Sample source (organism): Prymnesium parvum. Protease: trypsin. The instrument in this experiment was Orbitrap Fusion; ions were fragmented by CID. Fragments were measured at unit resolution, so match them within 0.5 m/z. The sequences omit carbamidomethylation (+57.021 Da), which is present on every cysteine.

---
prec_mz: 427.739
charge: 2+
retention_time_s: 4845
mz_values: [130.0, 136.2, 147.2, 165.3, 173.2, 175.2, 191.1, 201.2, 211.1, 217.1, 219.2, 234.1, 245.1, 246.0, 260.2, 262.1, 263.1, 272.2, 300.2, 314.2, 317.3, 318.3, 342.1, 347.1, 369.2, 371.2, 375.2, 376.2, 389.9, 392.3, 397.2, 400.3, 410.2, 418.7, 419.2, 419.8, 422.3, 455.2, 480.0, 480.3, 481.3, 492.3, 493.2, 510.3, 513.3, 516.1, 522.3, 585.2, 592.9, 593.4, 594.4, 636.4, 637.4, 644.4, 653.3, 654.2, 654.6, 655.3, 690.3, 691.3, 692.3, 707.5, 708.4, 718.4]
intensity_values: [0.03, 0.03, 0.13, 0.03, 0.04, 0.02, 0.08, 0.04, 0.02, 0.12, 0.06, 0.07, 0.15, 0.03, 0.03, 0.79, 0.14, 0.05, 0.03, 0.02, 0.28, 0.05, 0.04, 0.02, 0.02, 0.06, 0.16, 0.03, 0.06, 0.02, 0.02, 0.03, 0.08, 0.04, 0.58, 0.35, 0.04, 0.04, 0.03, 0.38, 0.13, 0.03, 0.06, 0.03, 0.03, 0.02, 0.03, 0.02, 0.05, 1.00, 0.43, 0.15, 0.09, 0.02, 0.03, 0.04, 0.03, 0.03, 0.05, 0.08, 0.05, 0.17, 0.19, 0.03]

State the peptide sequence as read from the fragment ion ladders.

Neutral precursor mass: 853.463 Da, from m/z 427.739 at charge 2+.

y series, read from the C-terminus, beginning at water plus a proton (19.018):
y1 147.2: +128.2 = K/Q
y2 260.2: +113.0 = L/I
y3 317.3: +57.1 = G
y4 480.3: +163.0 = Y
y5 593.4: +113.1 = L/I
y6 707.5: +114.1 = N
From the final y ion to the full peptide (MH+): 147.0 = F

Here is the b series, read from the N-terminus and starting from a proton (1.007):
b2 262.1: +261.1 = a gap that may be C(+57.02) + T, or F + N, or M(+15.99) + N (this step gives no order)
b3 375.2: +113.1 = L/I
b ion 708.4: +333.2 = a gap that may be F + W, or M(+15.99) + W (this step gives no order)
Gap from the last b ion to MH+ - H2O: 128.1 = K/Q

FNLYGLK, calculated mass 853.470 Da, is the peptide that was matched. The mass differences alone cannot distinguish L from I or K from Q.

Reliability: confident
Peak identities: 147.2 [y1], 260.2 [y2], 317.3 [y3], 480.3 [y4], 593.4 [y5], 707.5 [y6], 262.1 [b2], 375.2 [b3], 708.4 [b6], 300.2 [y3-NH3], 245.1 [b2-NH3], 691.3 [b6-NH3], 419.2 [parent-H2O++], 136.2 [immonium Y], 376.2 [b3 isotope], 481.3 [y4 isotope], 594.4 [y5 isotope]